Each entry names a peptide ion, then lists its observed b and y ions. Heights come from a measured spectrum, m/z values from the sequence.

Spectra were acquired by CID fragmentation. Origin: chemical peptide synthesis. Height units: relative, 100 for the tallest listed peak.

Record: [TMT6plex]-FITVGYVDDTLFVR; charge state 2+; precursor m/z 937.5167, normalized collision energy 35
[377.239,36] b1+
[421.256,2] y3+
[490.323,35] b2+
[534.340,3] y4+
[591.370,40] b3+
[592.801,13] y10++
[635.388,100] y5+
[690.439,33] b4+
[692.859,2] y12++
[747.460,56] b5+
[749.401,2] y13++
[750.414,61] y6+
[865.441,10] y7+
[910.524,23] b6+
[964.510,12] y8+
[1009.592,16] b7+
[1124.619,46] b8+
[1127.573,13] y9+
[1184.595,67] y10+
[1239.646,68] b9+
[1283.663,23] y11+
[1340.694,7] b10+
[1384.711,48] y12+
[1453.778,8] b11+
[1497.795,26] y13+
[1600.846,6] b12+
[1699.914,10] b13+

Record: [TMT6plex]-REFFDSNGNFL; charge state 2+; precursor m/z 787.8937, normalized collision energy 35
[279.170,3] y2+
[386.271,6] b1+
[462.742,54] b5++
[506.258,2] b6++
[515.314,6] b2+
[563.280,9] b7++
[591.791,10] b8++
[648.812,100] b9++
[651.310,13] y6+
[662.382,6] b3+
[722.346,89] b10++
[766.337,13] y7+
[809.451,7] b4+
[913.405,5] y8+
[924.478,78] b5+
[1011.510,3] b6+
[1060.473,2] y9+
[1125.553,3] b7+
[1182.574,3] b8+
[1189.516,1] y10+
[1296.617,7] b9+

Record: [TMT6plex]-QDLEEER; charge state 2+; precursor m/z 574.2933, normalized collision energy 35
[175.119,13] y1+
[304.162,64] y2+
[358.229,9] b1+
[433.204,20] y3+
[473.256,73] b2+
[562.247,2] y4+
[586.340,13] b3+
[675.331,64] y5+
[715.382,53] b4+
[790.358,11] y6+
[844.425,100] b5+
[973.468,29] b6+

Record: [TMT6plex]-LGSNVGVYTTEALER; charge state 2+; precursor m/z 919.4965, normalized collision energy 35
[304.162,3] y2+
[343.254,20] b1+
[400.276,15] b2+
[417.246,3] y3+
[487.308,15] b3+
[488.283,48] y4+
[601.351,69] b4+
[617.325,6] y5+
[700.419,45] b5+
[718.373,11] y6+
[719.862,3] y13++
[757.441,47] b6+
[819.421,19] y7+
[856.509,82] b7+
[982.484,51] y8+
[1019.572,36] b8+
[1081.552,14] y9+
[1120.620,21] b9+
[1138.574,100] y10+
[1221.668,8] b10+
[1237.642,30] y11+
[1350.710,37] b11+
[1351.685,34] y12+
[1421.747,17] b12+
[1438.717,15] y13+
[1495.739,60] y14+
[1534.831,9] b13+
[1663.874,29] b14+